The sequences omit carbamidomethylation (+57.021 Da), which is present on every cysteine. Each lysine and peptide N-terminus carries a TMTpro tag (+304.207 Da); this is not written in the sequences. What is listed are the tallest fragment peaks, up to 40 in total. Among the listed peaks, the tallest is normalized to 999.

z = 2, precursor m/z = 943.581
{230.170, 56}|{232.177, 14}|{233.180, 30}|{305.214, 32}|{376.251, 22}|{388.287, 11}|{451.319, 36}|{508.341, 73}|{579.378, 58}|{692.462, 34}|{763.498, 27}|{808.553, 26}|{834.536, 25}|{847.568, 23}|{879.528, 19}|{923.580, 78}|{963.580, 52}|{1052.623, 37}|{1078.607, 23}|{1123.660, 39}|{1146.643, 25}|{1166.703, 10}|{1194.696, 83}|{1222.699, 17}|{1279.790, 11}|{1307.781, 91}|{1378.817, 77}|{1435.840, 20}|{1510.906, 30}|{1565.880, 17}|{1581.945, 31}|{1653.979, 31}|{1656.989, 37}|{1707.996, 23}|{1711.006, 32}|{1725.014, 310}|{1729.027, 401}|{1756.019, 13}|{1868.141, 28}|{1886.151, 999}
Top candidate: AKDEAALAGK
Reliability: high, 99%
Alternatives: n/a
PTMs: only the fixed ones
Calculated mass: 1885.1454 Da
Share of listed intensity explained: 63%
Cleavages seen: 9 of 9
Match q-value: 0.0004
Source protein: 28 kDa heat- and acid-stable phosphoprotein (PDAP1, A0A9F5IMZ8)
Protein positions: 165-174
Species: Python bivittatus
Precursor neutral mass: 1885.147 Da
Order taken from the database: none
Annotation: 305.21 is intact tag, 376.25 is b1, 451.32 is y1, 508.34 is y2, 579.38 is y3, 692.46 is y4, 763.50 is y5, 808.55 is b2, 834.54 is y6, 923.58 is b3, 963.58 is y7, 1052.62 is b4, 1078.61 is y8, 1123.66 is b5, 1166.70 is a6, 1194.70 is b6, 1279.79 is a7, 1307.78 is b7, 1378.82 is b8, 1435.84 is b9, 1510.91 is y9, 1886.15 is parent

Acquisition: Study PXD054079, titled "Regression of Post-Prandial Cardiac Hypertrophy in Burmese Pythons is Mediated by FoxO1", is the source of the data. The sample was prepared from Python bivittatus. Sample details: material: heart ventricle tissue; mixed: pooled feeding timepoints (TMT multiplex). Protease: trypsin. Run on Q Exactive HF-X. The peak lists were processed by MaxQuant, which moves fragments of known charge to their 1+ m/z.